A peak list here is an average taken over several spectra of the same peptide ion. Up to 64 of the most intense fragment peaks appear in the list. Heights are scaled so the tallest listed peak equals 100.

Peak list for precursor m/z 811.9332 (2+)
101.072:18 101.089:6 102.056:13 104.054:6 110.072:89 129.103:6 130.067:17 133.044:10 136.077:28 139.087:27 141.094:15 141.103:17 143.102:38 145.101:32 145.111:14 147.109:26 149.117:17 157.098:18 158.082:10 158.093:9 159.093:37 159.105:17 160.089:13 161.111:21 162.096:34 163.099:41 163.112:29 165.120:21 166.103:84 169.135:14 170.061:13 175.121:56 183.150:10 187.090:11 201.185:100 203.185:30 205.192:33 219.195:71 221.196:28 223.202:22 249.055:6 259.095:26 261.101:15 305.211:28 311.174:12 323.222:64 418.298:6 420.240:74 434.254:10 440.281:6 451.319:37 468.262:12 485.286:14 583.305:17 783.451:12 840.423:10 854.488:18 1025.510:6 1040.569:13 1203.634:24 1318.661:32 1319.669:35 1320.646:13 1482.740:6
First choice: [+304.2054]-DYWAANLPVNR 99%
Calculated mass: 1621.8519 Da
Matched intensity: 23%
Protein match: Uncharacterized protein YejA (yejA, P33913)
Residues whose order the peaks leave open: A5-N6, P8-N10
Fragment assignments:
101.072 18 n/a
101.089 6 n/a
102.056 13 n/a
104.054 6 n/a
110.072 89 n/a
129.103 6 n/a
130.067 17 n/a
133.044 10 n/a
136.077 28 immonium Y
139.087 27 n/a
141.094 15 n/a
141.103 17 n/a
143.102 38 n/a
145.101 32 n/a
145.111 14 n/a
147.109 26 n/a
149.117 17 n/a
157.098 18 n/a
158.082 10 n/a
158.093 9 y1-NH3
159.093 37 immonium W
159.105 17 n/a
160.089 13 n/a
161.111 21 n/a
162.096 34 n/a
163.099 41 n/a
163.112 29 n/a
165.120 21 n/a
166.103 84 n/a
169.135 14 n/a
170.061 13 n/a
175.121 56 y1
183.150 10 n/a
187.090 11 n/a
201.185 100 n/a
203.185 30 n/a
205.192 33 n/a
219.195 71 n/a
221.196 28 n/a
223.202 22 n/a
249.055 6 n/a
259.095 26 n/a
261.101 15 n/a
305.211 28 cleaved tag
311.174 12 internal PVN
323.222 64 n/a
418.298 6 n/a
420.240 74 b1
434.254 10 n/a
440.281 6 n/a
451.319 37 n/a
468.262 12 y4-NH3
485.286 14 y4
583.305 17 b2
783.451 12 y7
840.423 10 b4
854.488 18 y8
1025.510 6 b6
1040.569 13 y9
1203.634 24 y10
1318.661 32 n/a
1319.669 35 n/a
1320.646 13 n/a
1482.740 6 n/a

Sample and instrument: In terms of species, the sample is from Escherichia coli. Fragmented using HCD.